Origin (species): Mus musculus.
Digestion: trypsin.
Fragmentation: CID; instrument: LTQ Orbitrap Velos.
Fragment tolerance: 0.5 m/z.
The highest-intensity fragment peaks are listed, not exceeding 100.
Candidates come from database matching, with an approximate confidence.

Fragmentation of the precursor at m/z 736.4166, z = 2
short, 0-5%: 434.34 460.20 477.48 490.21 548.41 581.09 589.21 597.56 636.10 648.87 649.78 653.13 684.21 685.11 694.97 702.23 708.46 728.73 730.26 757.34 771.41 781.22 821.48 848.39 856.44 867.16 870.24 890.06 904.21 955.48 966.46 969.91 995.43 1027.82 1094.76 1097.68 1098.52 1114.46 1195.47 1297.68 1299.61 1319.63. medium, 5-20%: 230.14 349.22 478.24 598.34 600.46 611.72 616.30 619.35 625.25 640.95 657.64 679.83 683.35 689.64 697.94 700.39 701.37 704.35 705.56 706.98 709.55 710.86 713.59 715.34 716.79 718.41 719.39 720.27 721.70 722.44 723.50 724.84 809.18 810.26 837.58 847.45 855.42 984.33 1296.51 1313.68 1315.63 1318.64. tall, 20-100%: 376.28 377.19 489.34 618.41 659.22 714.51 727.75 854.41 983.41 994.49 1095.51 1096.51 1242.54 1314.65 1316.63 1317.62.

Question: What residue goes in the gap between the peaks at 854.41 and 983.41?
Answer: The peaks are 129.00 apart, matching glutamate (E) with residue mass 129.04.

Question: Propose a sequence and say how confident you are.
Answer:
1) [+229.1629]-FTFNDEIK[+229.1629], 99%

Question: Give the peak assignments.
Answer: 854.41 [b5+]; 618.41 [y3+]; 727.75 [prec-H2O++]; 1095.51 [y7+]; 376.28 [y1+]; 983.41 [b6+]; 489.34 [y2+]; 377.19 [b1+]; 994.49 [y6+]; 478.24 [b2+]; 847.45 [y5+]; 855.42 [b5+ isotope]; 625.25 [b3+]; 619.35 [y3+ isotope]; 984.33 [b6+ isotope]; 349.22 [a1+]; 848.39 [y5+ isotope]; 490.21 [y2+ isotope]; 955.48 [a6+]; 966.46 [b6-NH3+]; 995.43 [y6+ isotope]; 460.20 [b2-H2O+]

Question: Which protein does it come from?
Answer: Mixed lineage kinase domain-like protein (Mlkl, Q9D2Y4), residues 234 to 241.